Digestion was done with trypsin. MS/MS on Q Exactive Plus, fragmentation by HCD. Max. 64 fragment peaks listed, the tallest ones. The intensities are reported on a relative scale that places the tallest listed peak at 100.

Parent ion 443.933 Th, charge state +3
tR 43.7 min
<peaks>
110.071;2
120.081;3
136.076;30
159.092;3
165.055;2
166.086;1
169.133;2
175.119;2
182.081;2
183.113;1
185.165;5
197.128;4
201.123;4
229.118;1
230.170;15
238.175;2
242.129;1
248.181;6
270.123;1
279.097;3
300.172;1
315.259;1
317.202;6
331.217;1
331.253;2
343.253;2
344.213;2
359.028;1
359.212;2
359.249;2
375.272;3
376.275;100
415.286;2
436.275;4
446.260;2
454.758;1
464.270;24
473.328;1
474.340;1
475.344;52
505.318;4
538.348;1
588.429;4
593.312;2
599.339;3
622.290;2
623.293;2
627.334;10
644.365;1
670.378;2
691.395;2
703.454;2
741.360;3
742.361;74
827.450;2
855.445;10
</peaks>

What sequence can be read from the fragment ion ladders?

The precursor has m/z 443.933 and charge 3+, which gives a neutral mass of 1328.777 Da.

Beginning at water plus a proton (19.018), read the y ions from the C-terminus:
y1 376.275: +357.257 = K(+229.16)
y2 475.344: +99.069 = V
y3 588.429: +113.085 = L/I
y4 703.454: +115.025 = D
The whole peptide (MH+) lies 626.33 above the last y ion, matching an unassigned stretch

For the b series, read from the N-terminus and start from a proton (1.007):
b1 317.202: +316.195 = S with the terminal +229.16
b2 464.270: +147.068 = F
b3 627.334: +163.064 = Y
b4 742.361: +115.027 = D
b5 855.445: +113.084 = L/I
Last b ion to MH+ minus water: 456.33 = possibly K(+229.16) + V

It matches [TMT6plex]-SFYDLVK[TMT6plex], which is 1328.775 Da by calculation. The mass differences alone cannot distinguish L from I.

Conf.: 99%
Identified fragments: 376.28 [y(1)], 475.34 [y(2)], 238.18 [y(2)++], 588.43 [y(3)], 703.45 [y(4)], 317.20 [b(1)], 464.27 [b(2)], 627.33 [b(3)], 742.36 [b(4)], 855.45 [b(5)], 359.25 [y(1)-NH3], 446.26 [b(2)-H2O], 436.28 [a(2)], 599.34 [a(3)], 827.45 [a(5)], 201.12 [int(DL-CO)], 229.12 [int(DL)], 279.10 [int(YD)], 120.08 [Imm-F], 136.08 [Imm-Y], 230.17 [tag ion]